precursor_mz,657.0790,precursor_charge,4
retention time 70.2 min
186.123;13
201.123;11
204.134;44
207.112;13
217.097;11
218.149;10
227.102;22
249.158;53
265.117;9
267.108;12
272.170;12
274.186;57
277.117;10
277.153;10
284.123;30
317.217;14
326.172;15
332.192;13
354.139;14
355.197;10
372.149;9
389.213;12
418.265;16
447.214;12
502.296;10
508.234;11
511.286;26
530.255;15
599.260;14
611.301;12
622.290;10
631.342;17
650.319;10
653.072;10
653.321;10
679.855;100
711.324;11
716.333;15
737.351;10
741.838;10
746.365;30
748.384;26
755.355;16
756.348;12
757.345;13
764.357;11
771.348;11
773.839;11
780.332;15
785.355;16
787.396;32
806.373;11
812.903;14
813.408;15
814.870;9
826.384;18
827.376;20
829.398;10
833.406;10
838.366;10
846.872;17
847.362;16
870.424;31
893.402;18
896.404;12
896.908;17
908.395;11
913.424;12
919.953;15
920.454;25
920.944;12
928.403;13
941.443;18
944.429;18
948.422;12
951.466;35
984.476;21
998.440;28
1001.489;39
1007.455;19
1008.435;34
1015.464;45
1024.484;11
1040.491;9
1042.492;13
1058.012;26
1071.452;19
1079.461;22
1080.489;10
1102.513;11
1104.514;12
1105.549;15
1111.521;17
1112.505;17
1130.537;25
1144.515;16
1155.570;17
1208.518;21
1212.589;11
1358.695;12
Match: KGPEVFEVDEHPRPQTTMETLGK
Certainty: 99%
Mods: none
Molecular formula: C114H181N31O38S
Explained intensity: 32%
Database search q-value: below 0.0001
Order taken from the database: K1-G2, P3-V5, P12-R13, P14-E19, G22-K23
Peaks accounted for: 186.123 is b2, 201.123 is y4-NH3^2, 204.134 is y2, 284.123 is int. GPE, 317.217 is y3, 326.172 is int. PEV, 418.265 is y4, 511.286 is b5, 679.855 is y12^2, 748.384 is y13^2, 787.396 is b7, 812.903 is y14^2, 813.408 is y14^2 iso1, 870.424 is y15^2, 919.953 is y16^2, 920.454 is y16^2 iso1, 984.476 is y17^2, 1001.489 is b9, 1058.012 is y18^2, 1104.514 is b19^2, 1105.549 is y10, 1130.537 is b10, 1358.695 is y12

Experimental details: Organism(s): Mytilus edulis. Sample conditions: material: digestive gland mitochondria; extract: phosphoprotein enrichment; treatment: hypoxia-reoxygenation (10 min anoxia, 15 min reoxygenation). Protein digestion was performed with trypsin. Mass spectrometer used: Q Exactive.